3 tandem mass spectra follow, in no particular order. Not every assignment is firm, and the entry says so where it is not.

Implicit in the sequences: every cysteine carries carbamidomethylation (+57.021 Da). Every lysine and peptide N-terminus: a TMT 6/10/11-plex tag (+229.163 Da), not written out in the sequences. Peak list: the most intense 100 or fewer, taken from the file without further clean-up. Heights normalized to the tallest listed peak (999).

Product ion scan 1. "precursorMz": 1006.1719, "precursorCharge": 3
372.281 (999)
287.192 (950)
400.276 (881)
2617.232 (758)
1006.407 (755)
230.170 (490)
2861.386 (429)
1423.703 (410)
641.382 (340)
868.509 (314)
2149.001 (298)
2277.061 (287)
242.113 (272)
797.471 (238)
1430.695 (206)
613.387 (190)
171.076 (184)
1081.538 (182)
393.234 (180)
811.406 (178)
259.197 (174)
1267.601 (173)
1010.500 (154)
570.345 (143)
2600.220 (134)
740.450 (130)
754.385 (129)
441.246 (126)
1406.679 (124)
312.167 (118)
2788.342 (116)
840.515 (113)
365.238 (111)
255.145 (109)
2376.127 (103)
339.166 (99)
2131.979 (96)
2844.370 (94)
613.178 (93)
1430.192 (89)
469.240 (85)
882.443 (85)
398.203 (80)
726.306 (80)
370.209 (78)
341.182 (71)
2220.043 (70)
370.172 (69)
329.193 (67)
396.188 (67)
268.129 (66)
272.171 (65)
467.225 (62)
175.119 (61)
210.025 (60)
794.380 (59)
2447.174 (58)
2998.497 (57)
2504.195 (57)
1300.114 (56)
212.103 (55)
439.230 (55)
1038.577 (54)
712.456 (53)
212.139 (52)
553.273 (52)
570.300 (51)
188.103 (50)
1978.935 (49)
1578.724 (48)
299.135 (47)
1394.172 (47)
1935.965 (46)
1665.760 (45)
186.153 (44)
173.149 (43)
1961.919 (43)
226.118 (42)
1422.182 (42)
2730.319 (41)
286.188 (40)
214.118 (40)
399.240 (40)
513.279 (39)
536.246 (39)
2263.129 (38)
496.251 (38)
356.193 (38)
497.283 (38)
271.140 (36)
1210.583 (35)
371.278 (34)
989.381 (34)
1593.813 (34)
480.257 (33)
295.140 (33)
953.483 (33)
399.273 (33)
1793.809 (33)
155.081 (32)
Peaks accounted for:
y1 +R 175.119
y2 +P 272.171
y3 +G 329.193
y5 +P[Oxidation]A 513.279
y6 +G 570.300
y8 +PS 754.385
y9 +G 811.406
y10 +A 882.443
y11 +A 953.483
y12 +G 1010.500
y13 +A 1081.538
y14 +E 1210.583
y15 +G 1267.601
y16 +R 1423.703
y23 1978.935
y25 +P[Oxidation]G 2149.001
y26 +A 2220.043
y27 +G 2277.061
y28 +V 2376.127
y32 2730.319
b1 +G 287.192
b2 +I 400.276
b4 +P[Oxidation]G 570.345
b5 +A 641.382
b6 +V 740.450
b7 +G 797.471
b8 +A 868.509
b10 +P[Oxidation]G 1038.577
b17 1593.813
b20 +RGE 1935.965
b25 2263.129
y2-NH3 255.145
y3-NH3 312.167
y5-NH3 496.251
y6-NH3 553.273
y9-NH3 794.380
y16-NH3 1406.679
y18-NH3 1578.724
y19-NH3 1665.760
y21-NH3 1793.809
y23-NH3 1961.919
y25-NH3 2131.979
a1 259.197
a2 372.281
a5 613.387
a6 712.456
a8 840.515
GP internal 155.081
P[Oxidation]G internal 171.076
GPA internal 226.118
P[Oxidation]GA internal 242.113
P[Oxidation]GP internal 268.129
AGAA internal 271.140
GAP[Oxidation]G internal 299.135
AP[Oxidation]GP internal 339.166
P[Oxidation]GAV internal 341.182
P[Oxidation]GPAG internal 396.188
P[Oxidation]GAVG internal 398.203
P[Oxidation]GPAGA internal 467.225
P[Oxidation]GAVGA internal 469.240
tag ion 230.170
Peptide call: GIP[Oxidation]GAVGAP[Oxidation]GPAGASGDRGEAGAAGPSGP[Oxidation]AGPR 0.75; alternatively another sequence or form 0.25
Observed mass: 3015.494 Da

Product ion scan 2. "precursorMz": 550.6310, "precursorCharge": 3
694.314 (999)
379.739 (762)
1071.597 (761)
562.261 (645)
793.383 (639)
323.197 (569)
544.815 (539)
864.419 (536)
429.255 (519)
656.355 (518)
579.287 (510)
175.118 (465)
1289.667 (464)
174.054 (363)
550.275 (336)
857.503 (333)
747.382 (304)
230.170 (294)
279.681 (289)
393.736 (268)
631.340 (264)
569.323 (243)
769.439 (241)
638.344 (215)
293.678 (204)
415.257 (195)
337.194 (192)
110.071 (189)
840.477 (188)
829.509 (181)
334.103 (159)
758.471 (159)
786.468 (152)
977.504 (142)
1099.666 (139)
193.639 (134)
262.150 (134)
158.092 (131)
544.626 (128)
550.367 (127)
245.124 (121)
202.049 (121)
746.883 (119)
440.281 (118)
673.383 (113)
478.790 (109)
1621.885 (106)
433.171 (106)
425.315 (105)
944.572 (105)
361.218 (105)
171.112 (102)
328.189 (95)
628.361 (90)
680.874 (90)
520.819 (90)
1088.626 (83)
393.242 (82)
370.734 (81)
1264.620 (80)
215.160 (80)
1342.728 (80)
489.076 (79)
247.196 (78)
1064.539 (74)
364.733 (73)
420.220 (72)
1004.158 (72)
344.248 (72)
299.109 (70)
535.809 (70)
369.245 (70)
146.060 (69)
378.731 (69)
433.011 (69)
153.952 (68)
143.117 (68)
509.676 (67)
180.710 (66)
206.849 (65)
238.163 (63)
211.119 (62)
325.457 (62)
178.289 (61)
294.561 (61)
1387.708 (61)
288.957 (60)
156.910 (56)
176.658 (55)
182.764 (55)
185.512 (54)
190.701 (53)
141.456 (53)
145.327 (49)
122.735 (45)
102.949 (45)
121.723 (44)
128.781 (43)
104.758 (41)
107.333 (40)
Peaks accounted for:
y1 +R 175.118
y2 +S 262.150
y3 +V 361.218
y4 +W[Dioxidation] 579.287
y5 +D 694.314
y6 +V 793.383
y7 +A 864.419
y8 +L 977.504
y9 +S 1064.539
y11 +AE 1264.620
b1^2 +R 193.639
b3^2 +AE 293.678
b4 +S 673.383
b4^2 337.194
b5 +L 786.468
b5^2 393.736
b6 +A 857.503
b6^2 429.255
b7^2 +V 478.790
b8 +D 1071.597
b9 +W[Dioxidation] 1289.667
y1-NH3 158.092
y2-NH3 245.124
y4-NH3 562.261
b2-NH3 440.281
b3-NH3 569.323
b4-NH3 656.355
b4-H2O^2 328.189
b5-NH3 769.439
b6-NH3 840.477
a5 758.471
a6 829.509
p-H2O^3 544.626
AV-CO internal 143.117
AV internal 171.112
DW[Dioxidation] internal 334.103
VDW[Dioxidation] internal 433.171
tag ion 230.170
Peptide call: RAESLAVDW[Dioxidation]VSR 0.90
Mass error: -1.5 ppm
Explained intensity: 57%
Observed mass: 1648.871 Da
Order not shown by the fragments: A2-E3

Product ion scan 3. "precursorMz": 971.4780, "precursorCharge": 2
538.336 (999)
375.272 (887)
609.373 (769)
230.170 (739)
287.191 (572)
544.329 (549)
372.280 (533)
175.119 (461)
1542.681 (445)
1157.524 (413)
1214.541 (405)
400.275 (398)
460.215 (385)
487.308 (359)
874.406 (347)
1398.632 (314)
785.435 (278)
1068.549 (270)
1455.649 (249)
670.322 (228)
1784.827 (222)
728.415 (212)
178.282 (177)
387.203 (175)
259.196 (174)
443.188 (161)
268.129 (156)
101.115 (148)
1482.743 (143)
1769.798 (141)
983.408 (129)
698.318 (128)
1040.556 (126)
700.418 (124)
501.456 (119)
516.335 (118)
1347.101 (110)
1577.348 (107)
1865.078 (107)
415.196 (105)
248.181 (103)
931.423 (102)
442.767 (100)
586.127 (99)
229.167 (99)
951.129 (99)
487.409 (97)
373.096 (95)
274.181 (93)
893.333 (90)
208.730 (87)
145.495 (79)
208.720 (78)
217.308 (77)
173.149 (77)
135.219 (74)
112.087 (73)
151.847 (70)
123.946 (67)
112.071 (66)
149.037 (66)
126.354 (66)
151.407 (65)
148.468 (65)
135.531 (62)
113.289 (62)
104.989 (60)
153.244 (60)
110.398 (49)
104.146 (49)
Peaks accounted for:
y1 +R 175.119
y4 +P[Oxidation]GD 460.215
y8 874.406
y9 +G 931.423
y11 +P[Oxidation]P[Oxidation] 1157.524
y12 +G 1214.541
y14 +PS 1398.632
y15 +G 1455.649
y16 +S 1542.681
b1 +G 287.191
b2 +I 400.275
b3 +S 487.308
b4 +G 544.329
b6 +PS 728.415
b7 +G 785.435
b10 +P[Oxidation]P[Oxidation]G 1068.549
b14 1482.743
y4-NH3 443.188
a1 259.196
a2 372.280
a4 516.335
a6 700.418
a10 1040.556
P[Oxidation]GP internal 268.129
PP[Oxidation]GF internal 415.196
immonium R-NH3 112.087
tag ion 230.170
Peptide call: GISGPSGP[Oxidation]P[Oxidation]GPP[Oxidation]GFP[Oxidation]GDR 0.70; alternatively another sequence or form 0.30
Observed mass: 1940.941 Da

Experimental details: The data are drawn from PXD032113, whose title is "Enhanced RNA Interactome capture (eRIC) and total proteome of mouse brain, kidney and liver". Material from Mus musculus was analysed. The proteins underwent trypsin digestion. MS used: Orbitrap Fusion Lumos.